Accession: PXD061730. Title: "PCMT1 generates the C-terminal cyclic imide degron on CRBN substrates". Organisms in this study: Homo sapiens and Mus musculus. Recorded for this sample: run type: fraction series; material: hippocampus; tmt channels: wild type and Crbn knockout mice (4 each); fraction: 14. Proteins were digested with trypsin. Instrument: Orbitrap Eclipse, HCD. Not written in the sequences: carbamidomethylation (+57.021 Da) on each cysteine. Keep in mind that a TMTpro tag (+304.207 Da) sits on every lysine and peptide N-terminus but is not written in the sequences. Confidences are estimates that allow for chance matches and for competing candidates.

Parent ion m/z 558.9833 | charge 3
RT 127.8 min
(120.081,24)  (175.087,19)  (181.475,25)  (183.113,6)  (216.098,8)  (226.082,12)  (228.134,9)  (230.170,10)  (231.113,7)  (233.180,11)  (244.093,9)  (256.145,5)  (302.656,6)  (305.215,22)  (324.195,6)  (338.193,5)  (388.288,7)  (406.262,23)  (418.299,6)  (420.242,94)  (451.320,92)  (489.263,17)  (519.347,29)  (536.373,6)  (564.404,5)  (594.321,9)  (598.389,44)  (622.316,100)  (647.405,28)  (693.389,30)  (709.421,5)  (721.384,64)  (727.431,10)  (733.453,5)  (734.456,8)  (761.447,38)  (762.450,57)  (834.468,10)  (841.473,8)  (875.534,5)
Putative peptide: DW[+15.9949]VLNEFK [high, 90%]
Formula: C66[13C]14H121N13[15N]4O21
Precursor mass error: +0.4 ppm
Matched intensity: 62%
Neutral mass: 1673.928 Da
Order taken from the database: none
Labelled peaks:
622.32 → b2
420.24 → b1
451.32 → y1
721.38 → b3
598.39 → y2
693.39 → a3
120.08 → immonium F
305.22 → whole tag
226.08 → internal NE-H2O
834.47 → b4
727.43 → y3
594.32 → a2
244.09 → internal NE
228.13 → internal LN
216.10 → internal NE-CO
841.47 → y4
709.42 → y3-H2O